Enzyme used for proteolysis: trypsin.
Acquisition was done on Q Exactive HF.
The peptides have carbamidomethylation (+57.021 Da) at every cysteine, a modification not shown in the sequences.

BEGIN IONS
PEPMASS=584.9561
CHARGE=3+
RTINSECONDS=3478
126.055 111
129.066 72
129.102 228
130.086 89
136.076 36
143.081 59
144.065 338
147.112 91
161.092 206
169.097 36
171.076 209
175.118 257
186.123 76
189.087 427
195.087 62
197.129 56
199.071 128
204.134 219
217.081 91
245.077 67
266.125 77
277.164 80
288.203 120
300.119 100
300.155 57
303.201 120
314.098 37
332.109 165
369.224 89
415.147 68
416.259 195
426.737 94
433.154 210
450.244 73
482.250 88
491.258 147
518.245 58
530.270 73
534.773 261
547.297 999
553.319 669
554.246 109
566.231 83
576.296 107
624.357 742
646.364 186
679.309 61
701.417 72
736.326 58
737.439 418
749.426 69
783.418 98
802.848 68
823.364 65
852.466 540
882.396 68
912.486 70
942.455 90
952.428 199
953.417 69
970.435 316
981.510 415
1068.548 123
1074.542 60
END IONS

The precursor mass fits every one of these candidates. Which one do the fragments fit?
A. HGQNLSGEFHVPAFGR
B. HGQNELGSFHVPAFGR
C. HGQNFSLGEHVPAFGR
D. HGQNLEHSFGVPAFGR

Best fit: B
Matched b and y ions: 10 for A, 13 for B, 9 for C and 8 for D.

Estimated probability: 99%
Assigned peaks: 175.118 = y1, 195.087 = b2, 300.155 = internal ELG, 450.244 = y4, 530.270 = y5-NH3, 547.297 = y5, 554.246 = b10²⁺, 566.231 = b5, 646.364 = y6, 679.309 = b6, 736.326 = b7, 783.418 = y7, 823.364 = b8, 952.428 = b9-H2O, 953.417 = b9-NH3, 970.435 = b9, 1074.542 = y10